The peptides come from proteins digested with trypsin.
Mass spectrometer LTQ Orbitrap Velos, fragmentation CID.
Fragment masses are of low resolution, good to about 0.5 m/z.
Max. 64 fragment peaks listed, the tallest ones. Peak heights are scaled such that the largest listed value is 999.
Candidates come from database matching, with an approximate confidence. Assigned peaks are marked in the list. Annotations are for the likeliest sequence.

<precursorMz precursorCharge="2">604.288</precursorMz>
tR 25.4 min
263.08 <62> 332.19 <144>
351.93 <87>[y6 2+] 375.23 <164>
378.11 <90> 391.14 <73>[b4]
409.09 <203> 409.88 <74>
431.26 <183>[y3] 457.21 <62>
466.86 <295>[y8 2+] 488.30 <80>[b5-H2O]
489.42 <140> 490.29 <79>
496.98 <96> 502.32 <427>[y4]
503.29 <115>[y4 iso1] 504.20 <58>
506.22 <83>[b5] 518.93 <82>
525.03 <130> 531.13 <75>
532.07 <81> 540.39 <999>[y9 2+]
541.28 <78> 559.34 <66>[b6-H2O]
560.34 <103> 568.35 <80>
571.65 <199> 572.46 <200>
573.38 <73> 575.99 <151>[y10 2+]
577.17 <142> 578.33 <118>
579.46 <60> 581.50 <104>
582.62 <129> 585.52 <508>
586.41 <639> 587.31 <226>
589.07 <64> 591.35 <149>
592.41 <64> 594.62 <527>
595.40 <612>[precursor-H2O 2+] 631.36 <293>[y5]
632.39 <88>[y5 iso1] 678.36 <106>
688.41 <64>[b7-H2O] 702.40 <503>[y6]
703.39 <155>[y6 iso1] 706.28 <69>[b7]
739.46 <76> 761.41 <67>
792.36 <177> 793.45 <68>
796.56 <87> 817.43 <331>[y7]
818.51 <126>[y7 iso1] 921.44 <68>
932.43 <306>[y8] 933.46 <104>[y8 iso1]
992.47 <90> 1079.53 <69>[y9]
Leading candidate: GAFDDAEAQKR
Certainty: 99%
Competing matches: none in contention
PTMs: none
Intensity explained: 48%
Backbone bonds with an ion: 8 of 10
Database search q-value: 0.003
Measured neutral mass: 1206.561 Da